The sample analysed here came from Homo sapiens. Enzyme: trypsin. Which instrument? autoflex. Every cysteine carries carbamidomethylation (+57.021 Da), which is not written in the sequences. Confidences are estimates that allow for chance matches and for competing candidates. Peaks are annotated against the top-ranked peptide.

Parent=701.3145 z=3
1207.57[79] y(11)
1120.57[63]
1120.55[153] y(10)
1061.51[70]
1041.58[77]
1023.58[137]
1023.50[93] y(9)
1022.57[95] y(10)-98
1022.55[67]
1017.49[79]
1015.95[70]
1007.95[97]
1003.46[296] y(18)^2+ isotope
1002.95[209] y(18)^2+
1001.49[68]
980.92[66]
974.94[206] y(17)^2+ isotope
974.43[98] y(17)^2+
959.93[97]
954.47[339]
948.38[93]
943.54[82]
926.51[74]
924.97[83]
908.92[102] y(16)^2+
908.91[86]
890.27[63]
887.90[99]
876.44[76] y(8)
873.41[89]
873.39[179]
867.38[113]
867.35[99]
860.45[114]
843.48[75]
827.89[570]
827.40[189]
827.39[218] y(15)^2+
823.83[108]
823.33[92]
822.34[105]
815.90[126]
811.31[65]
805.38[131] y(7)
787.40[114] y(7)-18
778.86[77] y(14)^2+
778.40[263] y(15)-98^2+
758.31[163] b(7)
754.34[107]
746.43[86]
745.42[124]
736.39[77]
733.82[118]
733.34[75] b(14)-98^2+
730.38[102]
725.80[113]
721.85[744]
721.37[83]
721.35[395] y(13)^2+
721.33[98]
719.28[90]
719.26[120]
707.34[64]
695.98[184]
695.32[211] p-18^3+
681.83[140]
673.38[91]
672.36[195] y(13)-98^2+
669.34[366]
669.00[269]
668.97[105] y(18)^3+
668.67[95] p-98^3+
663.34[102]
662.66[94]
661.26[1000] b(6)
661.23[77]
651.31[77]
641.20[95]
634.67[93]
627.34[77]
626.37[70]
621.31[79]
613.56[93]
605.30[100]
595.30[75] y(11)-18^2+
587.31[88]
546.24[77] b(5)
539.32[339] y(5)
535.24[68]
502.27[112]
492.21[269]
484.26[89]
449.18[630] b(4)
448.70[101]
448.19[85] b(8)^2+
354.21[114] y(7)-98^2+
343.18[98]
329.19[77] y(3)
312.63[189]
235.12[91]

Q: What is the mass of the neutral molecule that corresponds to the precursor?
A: 2100.922 Da [(m/z − 1.00728) × 3].

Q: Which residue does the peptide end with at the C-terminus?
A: It is arginine (R).

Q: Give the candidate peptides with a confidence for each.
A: PGMYPDPHSPFAVS[Phospho]PIPGR, probability 98%